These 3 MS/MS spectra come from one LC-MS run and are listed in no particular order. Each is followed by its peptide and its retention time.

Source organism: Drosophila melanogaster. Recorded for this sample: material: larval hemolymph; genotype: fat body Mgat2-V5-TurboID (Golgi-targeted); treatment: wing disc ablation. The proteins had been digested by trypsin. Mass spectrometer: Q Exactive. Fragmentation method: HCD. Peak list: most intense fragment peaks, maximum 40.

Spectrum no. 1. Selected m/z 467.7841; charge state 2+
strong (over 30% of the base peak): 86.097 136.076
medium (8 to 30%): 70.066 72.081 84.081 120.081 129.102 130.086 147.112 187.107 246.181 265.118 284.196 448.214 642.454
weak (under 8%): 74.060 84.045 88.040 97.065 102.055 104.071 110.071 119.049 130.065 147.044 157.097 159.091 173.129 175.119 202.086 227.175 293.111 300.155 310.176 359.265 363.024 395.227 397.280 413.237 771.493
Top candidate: YEGIILVK - high, 99%
Fragment annotation:
y1	147.112
y2	246.181
y3	359.265
y6	642.454
y7	771.493
b2	293.111
y1-H2O	129.102
y1-NH3	130.086
a2	265.118
int II	227.175
int GII	284.196
int EGI	300.155
int GIIL	397.280
int EGII	413.237
V immonium	72.081
E-H2O immonium	84.045
K-NH3 immonium	84.081
L/I immonium	86.097
E immonium	102.055
Y immonium	136.076
Recorded at 28.6 min

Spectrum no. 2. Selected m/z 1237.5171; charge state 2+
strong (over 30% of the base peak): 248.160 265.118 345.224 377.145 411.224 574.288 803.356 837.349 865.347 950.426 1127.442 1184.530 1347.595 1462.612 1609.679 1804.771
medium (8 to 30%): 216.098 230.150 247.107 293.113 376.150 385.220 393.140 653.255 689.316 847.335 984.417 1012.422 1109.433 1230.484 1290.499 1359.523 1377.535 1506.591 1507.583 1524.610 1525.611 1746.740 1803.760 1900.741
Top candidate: EYTNYGHFDYSFFNDYYTK - high, 99%
Fragment annotation:
y2	248.160
y3	411.224
y4	574.288
y5	689.316
y6	803.356
y7	950.426
y9	1184.530
y10	1347.595
y11	1462.612
y12	1609.679
y13	1746.740
y14	1803.760
b2	293.113
b7	865.347
b8	1012.422
b9	1127.442
b10	1290.499
b11	1377.535
b12	1524.610
b15	1900.741
y2-H2O	230.150
b3-H2O	376.150
b5-H2O	653.255
b7-H2O	847.335
b9-H2O	1109.433
b11-H2O	1359.523
b12-H2O	1506.591
b12-NH3	1507.583
a2	265.118
a7	837.349
a8	984.417
int TN	216.098
int FND	377.145
int NDY	393.140
b12 M+1	1525.611
y14 M+1	1804.771
Recorded at 42.6 min

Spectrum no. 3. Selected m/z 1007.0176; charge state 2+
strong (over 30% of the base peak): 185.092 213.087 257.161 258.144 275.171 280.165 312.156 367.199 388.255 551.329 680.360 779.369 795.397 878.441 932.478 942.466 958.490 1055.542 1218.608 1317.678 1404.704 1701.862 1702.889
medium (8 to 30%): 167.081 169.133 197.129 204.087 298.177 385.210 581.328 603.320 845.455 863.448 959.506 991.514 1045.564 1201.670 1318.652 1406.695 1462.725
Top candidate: VPDPSLSVYLFDEYLQK - high, 99%
Fragment annotation:
y2	275.171
y3	388.255
y4	551.329
y5	680.360
y6	795.397
y7	942.466
y8	1055.542
y9	1218.608
y10	1317.678
y11	1404.704
y14	1701.862
b2	197.129
b3	312.156
b9	958.490
b13	1462.725
y2-H2O	257.161
y2-NH3	258.144
a2	169.133
int PS-H2O	167.081
int PS	185.092
int PD	213.087
int PSL-H2O	280.165
int PSL	298.177
int PSLS	385.210
Recorded at 54.8 min